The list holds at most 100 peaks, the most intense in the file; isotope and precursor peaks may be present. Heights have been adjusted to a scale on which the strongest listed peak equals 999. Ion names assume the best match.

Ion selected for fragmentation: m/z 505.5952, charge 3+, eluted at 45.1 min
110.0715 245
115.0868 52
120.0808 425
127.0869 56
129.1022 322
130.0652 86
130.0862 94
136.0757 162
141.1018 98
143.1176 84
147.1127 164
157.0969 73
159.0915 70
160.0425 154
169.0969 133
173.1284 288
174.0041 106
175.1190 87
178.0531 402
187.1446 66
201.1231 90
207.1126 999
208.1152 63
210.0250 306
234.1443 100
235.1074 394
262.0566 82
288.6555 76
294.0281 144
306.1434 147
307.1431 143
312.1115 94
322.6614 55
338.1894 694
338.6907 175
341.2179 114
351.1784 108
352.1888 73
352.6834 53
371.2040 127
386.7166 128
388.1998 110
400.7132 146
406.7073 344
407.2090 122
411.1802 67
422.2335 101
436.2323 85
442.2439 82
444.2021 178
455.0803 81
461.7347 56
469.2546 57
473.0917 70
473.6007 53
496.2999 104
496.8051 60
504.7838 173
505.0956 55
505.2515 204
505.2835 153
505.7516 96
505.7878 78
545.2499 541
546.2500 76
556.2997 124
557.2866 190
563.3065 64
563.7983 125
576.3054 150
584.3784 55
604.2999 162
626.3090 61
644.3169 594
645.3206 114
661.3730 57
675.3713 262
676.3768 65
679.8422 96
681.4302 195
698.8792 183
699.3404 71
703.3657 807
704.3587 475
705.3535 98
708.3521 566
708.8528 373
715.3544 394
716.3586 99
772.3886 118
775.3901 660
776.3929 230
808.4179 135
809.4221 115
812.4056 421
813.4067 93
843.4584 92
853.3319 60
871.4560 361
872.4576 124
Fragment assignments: 147.1127: y1, 234.1443: y2, 371.2040: y3, 442.2439: y4, 545.2499: y5, 644.3169: y6, 322.6614: y6++, 715.3544: y7, 812.4056: y8, 406.7073: y8++, 679.8422: y12++, 708.3521: y13++, 157.0969: b2, 556.2997: b5, 703.3657: b6, 352.1888: b6++, 400.7132: b7++, 871.4560: b8, 436.2323: b8++, 130.0862: y1-NH3, 626.3090: y6-H2O, 699.3404: y13-H2O++, 129.1022: a2, 675.3713: a6, 843.4584: a8, 312.1115: int. CAH, 411.1802: int. VCAH, 110.0715: imm(H), 120.0808: imm(F), 159.0915: imm(W), 407.2090: y8++ 13C, 546.2500: y5 13C, 645.3206: y6 13C, 676.3768: a6 13C, 708.8528: y13++ 13C, 716.3586: y7 13C, 813.4067: y8 13C, 872.4576: b8 13C
Candidate: VGGRWFPAVCAHSK [99%]
Theoretical neutral mass: 1513.7612 Da
Mass error: +1.7 ppm
Share of listed intensity explained: 44%
Cleavages seen: 11 of 13
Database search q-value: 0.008
Neutral mass: 1513.764 Da
Residues the ladder does not order: G3-W5

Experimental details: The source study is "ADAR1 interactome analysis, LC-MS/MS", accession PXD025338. Derived from Homo sapiens. Sample conditions: strain: HEK-293T; material: cells. Digestion was done with trypsin. Run on Q Exactive, fragmented with HCD.